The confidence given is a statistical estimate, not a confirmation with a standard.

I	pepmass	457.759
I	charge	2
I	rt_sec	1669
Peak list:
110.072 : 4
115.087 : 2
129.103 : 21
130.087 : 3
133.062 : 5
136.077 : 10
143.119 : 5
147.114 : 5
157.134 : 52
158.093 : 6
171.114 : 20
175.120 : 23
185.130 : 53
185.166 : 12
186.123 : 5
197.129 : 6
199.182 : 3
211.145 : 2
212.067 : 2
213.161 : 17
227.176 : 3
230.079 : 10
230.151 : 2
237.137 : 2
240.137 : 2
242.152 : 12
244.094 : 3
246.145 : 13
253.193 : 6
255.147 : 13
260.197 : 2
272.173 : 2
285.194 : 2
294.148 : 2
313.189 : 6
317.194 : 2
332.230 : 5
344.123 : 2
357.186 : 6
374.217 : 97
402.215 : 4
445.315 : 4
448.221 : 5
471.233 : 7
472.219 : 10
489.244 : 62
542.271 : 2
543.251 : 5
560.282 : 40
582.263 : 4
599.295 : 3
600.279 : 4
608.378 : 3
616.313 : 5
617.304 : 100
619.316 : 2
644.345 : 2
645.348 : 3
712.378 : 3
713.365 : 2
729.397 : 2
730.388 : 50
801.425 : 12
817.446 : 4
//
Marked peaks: 175.120 [y1]; 317.194 [y3]; 374.217 [y4]; 489.244 [y5]; 560.282 [y6]; 617.304 [y7]; 730.388 [y8]; 801.425 [y9]; 185.130 [b2]; 158.093 [y1-NH3]; 357.186 [y4-NH3]; 472.219 [y5-NH3]; 543.251 [y6-NH3]; 600.279 [y7-NH3]; 713.365 [y8-NH3]; 157.134 [a2]; 143.119 [int(LG-CO)]; 171.114 [int(LG)]; 242.152 [int(ALG)]; 244.094 [int(GAN(+0.98))]; 313.189 [int(ALGA)]
Top candidate: LALGAN(+0.98)GAAR (prob. 99%)
PTMs: deamidation on N6; Chemical formula: C38H67N13O13; Calculated mass: 913.4981 Da; Protein match: Glutathione hydrolase 7 (GGT7, Q9UJ14); Measured neutral mass: 913.503 Da

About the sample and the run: Species of origin: Homo sapiens. Peptides were fragmented with HCD.